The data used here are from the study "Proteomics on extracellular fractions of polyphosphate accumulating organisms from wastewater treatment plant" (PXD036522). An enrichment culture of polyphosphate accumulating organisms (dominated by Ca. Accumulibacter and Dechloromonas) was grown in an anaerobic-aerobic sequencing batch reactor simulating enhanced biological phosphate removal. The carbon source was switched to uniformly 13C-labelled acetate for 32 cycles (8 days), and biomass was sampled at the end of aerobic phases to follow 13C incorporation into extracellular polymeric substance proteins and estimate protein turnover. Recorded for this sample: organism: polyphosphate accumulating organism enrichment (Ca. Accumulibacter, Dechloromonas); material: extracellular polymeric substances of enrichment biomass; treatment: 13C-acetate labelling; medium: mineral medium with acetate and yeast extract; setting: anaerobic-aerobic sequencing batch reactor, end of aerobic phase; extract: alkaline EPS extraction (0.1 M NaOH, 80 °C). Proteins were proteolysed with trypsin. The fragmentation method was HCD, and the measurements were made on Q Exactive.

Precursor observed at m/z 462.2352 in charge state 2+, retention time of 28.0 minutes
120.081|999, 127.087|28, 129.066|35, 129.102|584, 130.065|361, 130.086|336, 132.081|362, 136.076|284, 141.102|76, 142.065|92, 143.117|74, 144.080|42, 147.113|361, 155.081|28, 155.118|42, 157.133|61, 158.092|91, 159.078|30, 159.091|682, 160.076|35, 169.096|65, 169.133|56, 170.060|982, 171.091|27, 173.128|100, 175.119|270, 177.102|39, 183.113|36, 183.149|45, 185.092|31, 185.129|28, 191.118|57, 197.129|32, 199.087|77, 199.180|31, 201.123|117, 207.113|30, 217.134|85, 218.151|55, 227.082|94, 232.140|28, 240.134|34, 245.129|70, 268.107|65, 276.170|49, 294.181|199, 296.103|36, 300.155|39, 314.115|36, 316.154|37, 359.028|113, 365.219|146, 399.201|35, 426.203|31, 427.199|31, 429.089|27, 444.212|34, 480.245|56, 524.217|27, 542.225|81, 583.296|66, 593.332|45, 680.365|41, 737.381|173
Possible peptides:
1. WGSLDAFK, probability 0.99
Modifications: none
Elemental formula: C44H62N10O12
Explained intensity: 44%
Bonds covered: 7 of 7
Measured neutral mass: 922.456 Da
Order not shown by the fragments: none
Labelled peaks: 120.081 -> F immonium | 129.102 -> y1-H2O | 130.086 -> y1-NH3 | 147.113 -> y1 | 159.091 -> W immonium | 276.170 -> y2-H2O | 294.181 -> y2 | 300.155 -> LDA internal | 365.219 -> y3 | 480.245 -> y4 | 593.332 -> y5 | 680.365 -> y6 | 737.381 -> y7